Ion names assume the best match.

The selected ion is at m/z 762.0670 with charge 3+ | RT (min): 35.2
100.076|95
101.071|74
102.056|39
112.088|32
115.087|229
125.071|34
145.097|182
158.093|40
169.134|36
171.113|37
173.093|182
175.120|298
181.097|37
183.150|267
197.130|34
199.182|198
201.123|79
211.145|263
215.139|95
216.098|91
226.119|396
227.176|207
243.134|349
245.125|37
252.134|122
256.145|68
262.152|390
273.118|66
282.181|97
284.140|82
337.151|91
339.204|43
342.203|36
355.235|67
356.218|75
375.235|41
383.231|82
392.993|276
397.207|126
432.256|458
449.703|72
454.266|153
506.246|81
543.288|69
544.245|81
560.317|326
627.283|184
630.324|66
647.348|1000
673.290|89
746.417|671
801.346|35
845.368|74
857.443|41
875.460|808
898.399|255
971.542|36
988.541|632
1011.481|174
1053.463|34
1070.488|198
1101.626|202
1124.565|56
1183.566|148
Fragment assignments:
Q immonium 101.071
E immonium 102.056
R-NH3 immonium 112.088
a2 145.097
y1-NH3 158.093
internal GL 171.113
b2 173.093
y1 175.120
internal PL-CO 183.150
internal LL-CO 199.182
internal LS 201.123
internal PL 211.145
internal LE-CO 215.139
internal SQ 216.098
internal PQ 226.119
internal LL 227.176
internal LE 243.134
y2-NH3 245.125
b3-H2O 252.134
y2 262.152
internal SQG 273.118
internal PLA 282.181
internal PQL 339.204
internal LEV 342.203
a4 355.235
internal LLE 356.218
y3 375.235
b4 383.231
internal PLAD 397.207
y4 432.256
b5 454.266
y5-NH3 543.288
internal PLADM(ox) 544.245
y5 560.317
y6-NH3 630.324
y6 647.348
internal PLADM(ox)T(fo) 673.290
y7 746.417
b8 845.368
y8-H2O 857.443
y8 875.460
y9 988.541
b10-NH3 1053.463
b10 1070.488
y10 1101.626
b11 1183.566
Interpretation: ATPLADM(ox)T(fo)PQLLLEVSQGLSR (prob. 0.85)
Formula: C98H166N26O34S; Calculated mass: 2283.1780 Da; Precursor error: +0.5 ppm; Bond coverage: 15 of 20; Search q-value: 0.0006; Protein: Talin rod domain-containing protein 1 (TLNRD1, Q9H1K6); Residues: 169-189; Organism: Homo sapiens; Residues the ladder does not order: A1-T2, P3-L4, D6-T8, P9-Q10

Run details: Taxon: Homo sapiens. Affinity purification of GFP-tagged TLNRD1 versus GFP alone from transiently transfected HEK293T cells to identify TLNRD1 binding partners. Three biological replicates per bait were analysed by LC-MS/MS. Sample conditions: strain: HEK293T; material: cell lysate; genotype: transient expression of GFP-TLNRD1; treatment: GFP-TLNRD1 bait; medium: DMEM with 10% fetal bovine serum; extract: GFP-Trap pulldown. For digestion, trypsin was used. Fragment spectra were generated by HCD and measured on Orbitrap Fusion Lumos.